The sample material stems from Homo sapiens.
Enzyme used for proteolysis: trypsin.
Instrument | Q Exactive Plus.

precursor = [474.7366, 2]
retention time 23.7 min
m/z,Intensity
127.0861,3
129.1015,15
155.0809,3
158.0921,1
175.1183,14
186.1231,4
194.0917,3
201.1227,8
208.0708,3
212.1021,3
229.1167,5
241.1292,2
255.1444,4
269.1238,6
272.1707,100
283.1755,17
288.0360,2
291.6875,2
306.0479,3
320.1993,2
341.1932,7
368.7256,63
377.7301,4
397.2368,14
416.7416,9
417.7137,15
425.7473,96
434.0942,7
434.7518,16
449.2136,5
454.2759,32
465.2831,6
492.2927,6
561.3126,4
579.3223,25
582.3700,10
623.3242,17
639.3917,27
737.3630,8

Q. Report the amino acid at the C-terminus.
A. R, that is, arginine.

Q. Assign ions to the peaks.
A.
internal-GP-CO: 127.0861
internal-GP: 155.0809
y1-NH3: 158.0921
y1: 175.1183
internal-GK: 186.1231
b3-H2O: 194.0917
b3: 212.1021
a4: 241.1292
y2-NH3: 255.1444
b4: 269.1238
y2: 272.1707
internal-PGK: 283.1755
y5-H3PO4++: 291.6875
y6-H3PO4++: 320.1993
y3-H3PO4: 341.1932
y7-H3PO4++: 368.7256
y8-H3PO4++: 397.2368
y7++: 417.7137
parent-H3PO4++: 425.7473
y4-H3PO4: 454.2759
b6-H2O: 492.2927
b7-H3PO4: 579.3223
y5-H3PO4: 582.3700
y6-H3PO4: 639.3917
y6: 737.3630

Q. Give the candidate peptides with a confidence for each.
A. GGPGKLS(ph)PR
Confidence in the match: very strong, 99%

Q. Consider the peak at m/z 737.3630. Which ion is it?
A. m/z 737.3630 represents y6, namely the last 6 residues (GKLSPR), charge 1+.

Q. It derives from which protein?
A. TP53-binding protein 1 (TP53BP1, Q12888), residues 1356 to 1364.